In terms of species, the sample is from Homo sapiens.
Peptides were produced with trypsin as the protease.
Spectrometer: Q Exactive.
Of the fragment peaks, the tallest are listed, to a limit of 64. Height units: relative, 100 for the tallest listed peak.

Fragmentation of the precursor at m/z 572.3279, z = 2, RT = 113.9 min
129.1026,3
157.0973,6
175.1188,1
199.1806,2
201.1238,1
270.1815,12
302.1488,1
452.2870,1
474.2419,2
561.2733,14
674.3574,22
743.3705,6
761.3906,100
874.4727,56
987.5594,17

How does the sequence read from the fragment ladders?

Charge 2+ and m/z 572.3279 put the neutral mass of the precursor at 1142.641 Da.

From a start of water plus a proton (19.018), the y ions read from the C-terminal end:
y1 175.1188: +156.1010 = R
y 474.2419: +299.1231 = a stretch of undetermined residues
y 561.2733: +87.0314 = S
y 674.3574: +113.0841 = L/I
y 761.3906: +87.0332 = S
y 874.4727: +113.0821 = L/I
y 987.5594: +113.0867 = L/I
MH+ - last y ion: 156.09 = possibly R, or G + V (order not shown)

b fragments, read from the N-terminus, starting with one proton (1.007):
b 157.0973: +156.0900 = possibly R, or G + V (order not shown)
b 270.1815: +113.0842 = L/I

That gives [156.0900]LLSLS[299.1231]R; these steps do not settle the rest. Any L could be I.

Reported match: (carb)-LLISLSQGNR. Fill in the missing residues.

156.0900 Da is (carb)-L, whose residues add up to 156.090.
299.1231 Da is QGN, whose residues add up to 299.123.
Whole peptide: calculated 1142.641 Da, measured 1142.641.

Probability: 90%
Assigned peaks: 175.1188 y1, 474.2419 y4, 561.2733 y5, 674.3574 y6, 761.3906 y7, 874.4727 y8, 987.5594 y9, 157.0973 b1, 270.1815 b2, 452.2870 b4-H2O, 129.1026 a1, 201.1238 int IS